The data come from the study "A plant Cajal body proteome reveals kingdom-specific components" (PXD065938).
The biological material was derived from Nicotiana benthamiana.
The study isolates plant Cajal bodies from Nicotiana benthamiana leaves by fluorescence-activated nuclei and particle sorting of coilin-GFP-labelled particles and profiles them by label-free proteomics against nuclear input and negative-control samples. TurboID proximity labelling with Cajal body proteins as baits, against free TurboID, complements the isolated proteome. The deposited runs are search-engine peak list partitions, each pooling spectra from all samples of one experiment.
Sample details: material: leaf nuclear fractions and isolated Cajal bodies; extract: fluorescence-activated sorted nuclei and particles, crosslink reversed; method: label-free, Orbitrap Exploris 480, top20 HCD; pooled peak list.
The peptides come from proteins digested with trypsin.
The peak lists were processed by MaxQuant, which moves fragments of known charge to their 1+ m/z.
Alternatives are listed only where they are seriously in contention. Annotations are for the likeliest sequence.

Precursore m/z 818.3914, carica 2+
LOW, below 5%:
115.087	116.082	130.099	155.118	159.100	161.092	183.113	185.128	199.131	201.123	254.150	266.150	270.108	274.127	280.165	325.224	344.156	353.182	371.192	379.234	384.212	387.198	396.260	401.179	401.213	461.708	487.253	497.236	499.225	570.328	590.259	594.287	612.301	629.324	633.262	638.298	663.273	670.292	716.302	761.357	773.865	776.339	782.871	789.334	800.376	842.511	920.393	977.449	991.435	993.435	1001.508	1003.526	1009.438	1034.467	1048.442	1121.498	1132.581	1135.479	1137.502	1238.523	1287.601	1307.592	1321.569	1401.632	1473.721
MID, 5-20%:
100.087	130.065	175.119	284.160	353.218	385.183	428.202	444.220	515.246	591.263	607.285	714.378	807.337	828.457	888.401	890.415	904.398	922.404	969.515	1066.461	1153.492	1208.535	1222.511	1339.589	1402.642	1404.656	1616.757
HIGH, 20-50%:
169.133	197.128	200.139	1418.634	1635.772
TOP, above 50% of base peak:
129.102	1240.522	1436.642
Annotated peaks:
169.133 internal PV-CO
175.119 y1
183.113 b2-NH3
197.128 internal PV
200.139 b2
266.150 internal PVS-H2O
270.108 internal GPD
280.165 b3-NH3
284.160 internal PVS
325.224 internal KPV
371.192 internal PVSS
379.234 b4-NH3
387.198 y3
396.260 b4
444.220 y4
461.708 y7 2+
515.246 internal PVSSGS
570.328 b6
590.259 y5-NH3
607.285 y5
633.262 internal PW(+31.99)YGP
670.292 y12 2+
714.378 b8
773.865 y14-H2O 2+
782.871 y14 2+
807.337 y6-H2O
904.398 y7-H2O
922.404 y7
991.435 y8-H2O
1009.438 y8
1048.442 y9-H2O
1066.461 y9
1135.479 y10-H2O
1153.492 y10
1222.511 y11-H2O
1240.522 y11
1321.569 y12-H2O
1339.589 y12
1418.634 y13-H2O
1436.642 y13
1635.772 precursor
Best hit: AKPVSSGSPW(+31.99)YGPDR
Posterior probability: 0.85
Modified residues: dioxidation on W10
Error: -0.4 ppm
Backbone bonds with an ion: 12 of 14
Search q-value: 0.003
Stretches of unproven order: P9-W10, P13-D14